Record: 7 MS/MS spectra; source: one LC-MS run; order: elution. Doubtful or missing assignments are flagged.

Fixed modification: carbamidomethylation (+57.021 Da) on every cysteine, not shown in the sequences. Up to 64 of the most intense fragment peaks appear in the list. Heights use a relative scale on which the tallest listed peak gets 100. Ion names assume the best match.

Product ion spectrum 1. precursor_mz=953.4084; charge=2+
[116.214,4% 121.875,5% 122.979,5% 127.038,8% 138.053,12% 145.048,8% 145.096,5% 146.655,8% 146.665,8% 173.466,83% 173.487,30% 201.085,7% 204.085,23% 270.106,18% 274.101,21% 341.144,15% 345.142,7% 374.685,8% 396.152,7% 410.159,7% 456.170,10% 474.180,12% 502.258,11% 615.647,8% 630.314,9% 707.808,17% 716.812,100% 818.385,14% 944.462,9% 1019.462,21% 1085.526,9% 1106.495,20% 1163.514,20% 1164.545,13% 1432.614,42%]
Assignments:
201.09	b2
270.11	b3-H2O
274.10	SAD internal
341.14	b4-H2O
456.17	b5-H2O
474.18	b5
502.26	y6
707.81	y18-H2O++
716.81	y18++
818.39	y10
1019.46	y13
1106.50	y14
1163.51	y15
1432.61	y18
Hits:
1. EASADPGN[Deamidated]GSGGSGSATGGSGPK	90%
PTMs: deamidation on N8
Mass error: +2.0 ppm

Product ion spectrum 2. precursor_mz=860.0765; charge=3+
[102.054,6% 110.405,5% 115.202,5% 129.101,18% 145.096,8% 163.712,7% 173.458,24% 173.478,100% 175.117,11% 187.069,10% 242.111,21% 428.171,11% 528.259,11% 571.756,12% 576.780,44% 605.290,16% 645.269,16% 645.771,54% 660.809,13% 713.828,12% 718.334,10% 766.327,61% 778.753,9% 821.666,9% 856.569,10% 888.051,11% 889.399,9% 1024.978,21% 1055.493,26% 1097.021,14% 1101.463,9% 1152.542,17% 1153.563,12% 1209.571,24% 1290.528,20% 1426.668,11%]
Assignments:
102.05	imm. E
175.12	y1
187.07	b2
528.26	y10++
571.76	b13++
576.78	y11++
605.29	y12++
660.81	y13-NH3++
713.83	b16++
1055.49	y10
1097.02	y22++
1101.46	b24-NH3++
1152.54	y11
1209.57	y12
1426.67	b16
Hits:
1. GEAGAKGESGP[Oxidation]QGVQGPP[Oxidation]GPP[Oxidation]GEEGKR	35%

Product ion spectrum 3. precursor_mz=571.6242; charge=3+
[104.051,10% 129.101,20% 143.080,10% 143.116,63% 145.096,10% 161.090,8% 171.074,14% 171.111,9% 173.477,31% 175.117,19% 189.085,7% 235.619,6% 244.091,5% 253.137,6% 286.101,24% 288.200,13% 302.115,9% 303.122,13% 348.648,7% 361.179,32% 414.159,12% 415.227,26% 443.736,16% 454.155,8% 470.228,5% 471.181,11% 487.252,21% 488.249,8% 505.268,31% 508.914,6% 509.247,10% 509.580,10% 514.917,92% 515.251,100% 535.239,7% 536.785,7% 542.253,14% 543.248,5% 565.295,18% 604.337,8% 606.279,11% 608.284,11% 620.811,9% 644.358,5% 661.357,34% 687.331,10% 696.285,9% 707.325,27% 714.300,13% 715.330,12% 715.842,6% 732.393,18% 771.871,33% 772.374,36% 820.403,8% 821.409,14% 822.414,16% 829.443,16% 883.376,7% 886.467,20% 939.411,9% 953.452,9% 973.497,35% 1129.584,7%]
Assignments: no assignments
Hits: unknown

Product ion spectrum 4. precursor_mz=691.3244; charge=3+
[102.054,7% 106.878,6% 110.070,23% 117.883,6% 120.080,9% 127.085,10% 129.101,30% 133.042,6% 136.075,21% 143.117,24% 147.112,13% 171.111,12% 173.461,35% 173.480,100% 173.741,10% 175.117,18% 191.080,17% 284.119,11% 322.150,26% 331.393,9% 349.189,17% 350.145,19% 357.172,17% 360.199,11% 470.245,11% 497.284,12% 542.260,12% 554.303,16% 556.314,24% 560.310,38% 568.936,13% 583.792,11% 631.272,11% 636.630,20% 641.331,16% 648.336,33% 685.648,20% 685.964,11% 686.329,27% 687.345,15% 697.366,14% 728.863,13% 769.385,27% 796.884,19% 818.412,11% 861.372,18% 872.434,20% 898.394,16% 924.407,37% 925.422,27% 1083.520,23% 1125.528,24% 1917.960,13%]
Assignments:
102.05	imm. E
110.07	imm. H
133.04	imm. C(cam)
136.08	imm. Y
175.12	y1
322.15	a2
349.19	y6++
350.15	b2
470.25	y8++
542.26	y10++
560.31	y5
636.63	y16+++
648.34	y12++
697.37	y6
796.88	y14++
1083.52	y10
Hits:
1. YWEHCLVSGNQHGNTIR with an M+1 precursor	99%
PTMs: only the fixed ones

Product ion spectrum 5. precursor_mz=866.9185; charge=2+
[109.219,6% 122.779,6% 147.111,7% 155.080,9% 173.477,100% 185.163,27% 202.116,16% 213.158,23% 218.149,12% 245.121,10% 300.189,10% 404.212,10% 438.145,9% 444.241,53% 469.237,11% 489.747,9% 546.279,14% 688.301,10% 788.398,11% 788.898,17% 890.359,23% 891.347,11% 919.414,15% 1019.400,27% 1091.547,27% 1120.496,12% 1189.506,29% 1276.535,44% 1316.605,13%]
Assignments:
147.11	y1
185.16	a2
213.16	b2
218.15	y2
300.19	b3
444.24	y4
688.30	y6
890.36	y8
1019.40	y9
1189.51	y11
1276.54	y12
Hits:
1. IVSRSGIESDEDPEAK with an M+1 precursor	90%
PTMs: none

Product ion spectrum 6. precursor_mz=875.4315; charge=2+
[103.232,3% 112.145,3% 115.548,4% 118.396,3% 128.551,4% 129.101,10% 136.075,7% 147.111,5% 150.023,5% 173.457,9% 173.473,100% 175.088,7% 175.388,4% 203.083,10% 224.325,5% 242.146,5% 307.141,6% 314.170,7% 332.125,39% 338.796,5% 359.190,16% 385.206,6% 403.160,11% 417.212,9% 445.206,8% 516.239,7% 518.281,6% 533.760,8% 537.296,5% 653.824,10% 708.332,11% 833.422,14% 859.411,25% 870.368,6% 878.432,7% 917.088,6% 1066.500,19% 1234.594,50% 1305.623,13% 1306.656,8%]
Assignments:
129.10	y1-H2O
136.08	imm. Y
147.11	y1
175.09	a2
203.08	b2
314.17	AEI internal
332.13	b3
359.19	y3
385.21	AEIA internal
417.21	a4
445.21	b4
516.24	b5
533.76	y9++
708.33	PGKDFY internal
1066.50	y9
1234.59	y11
1305.62	y12
Hits:
1. MAEIAPAPGKDFYPDK	90%
PTMs: none
Mass error: +2.3 ppm

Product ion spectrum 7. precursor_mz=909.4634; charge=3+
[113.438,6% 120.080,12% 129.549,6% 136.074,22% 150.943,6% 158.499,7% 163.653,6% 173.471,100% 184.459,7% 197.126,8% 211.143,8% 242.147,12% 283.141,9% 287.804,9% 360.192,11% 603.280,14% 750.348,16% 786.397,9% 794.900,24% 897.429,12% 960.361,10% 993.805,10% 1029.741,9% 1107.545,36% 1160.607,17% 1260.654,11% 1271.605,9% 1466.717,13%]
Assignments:
120.08	imm. F
136.07	imm. Y
242.15	b3
360.19	PVY internal
603.28	y6
750.35	y7
897.43	y8
1107.55	y10
1466.72	y13
Hits:
1. IGALFANDPGTTTPVYPLFFGGGQER with an M+1 precursor	60%

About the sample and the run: Organism of origin: Labeo rohita. Experimental condition: material: intestine tissue; treatment: vehicle (PBS injection); time: 48 hours post infection. Digestion protease: trypsin. These are HCD spectra acquired on Orbitrap Fusion.